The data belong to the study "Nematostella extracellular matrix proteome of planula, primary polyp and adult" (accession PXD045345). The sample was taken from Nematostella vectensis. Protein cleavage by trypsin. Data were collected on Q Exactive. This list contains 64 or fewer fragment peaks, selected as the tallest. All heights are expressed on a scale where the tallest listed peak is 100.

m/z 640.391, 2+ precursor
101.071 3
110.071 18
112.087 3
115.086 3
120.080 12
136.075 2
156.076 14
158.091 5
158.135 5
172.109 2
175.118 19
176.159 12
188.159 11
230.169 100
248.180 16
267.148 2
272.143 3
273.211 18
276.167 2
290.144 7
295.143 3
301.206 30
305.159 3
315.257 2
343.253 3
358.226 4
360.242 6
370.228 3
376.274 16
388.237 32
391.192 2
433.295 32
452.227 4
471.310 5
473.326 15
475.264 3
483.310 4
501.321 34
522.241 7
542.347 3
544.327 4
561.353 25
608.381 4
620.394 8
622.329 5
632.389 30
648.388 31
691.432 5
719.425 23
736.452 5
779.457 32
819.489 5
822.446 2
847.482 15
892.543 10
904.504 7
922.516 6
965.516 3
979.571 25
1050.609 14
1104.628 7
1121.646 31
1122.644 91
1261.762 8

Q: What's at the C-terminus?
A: K, lysine.

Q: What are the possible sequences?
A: [TMT6plex]-ASLFAQGK[TMT6plex] [99%]

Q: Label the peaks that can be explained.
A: Q immonium 101.071, F immonium 120.080, tag ion 230.169, a1 273.211, b1 301.206, a2 360.242, b2-H2O 370.228, y1 376.274, b2 388.237, y2 433.295, a3 473.326, b3-H2O 483.310, b3 501.321, y3-NH3 544.327, y3 561.353, a4 620.394, y4 632.389, b4 648.388, a5 691.432, b5 719.425, y5 779.457, a6 819.489, b6 847.482, y6 892.543, b7 904.504, y7 979.571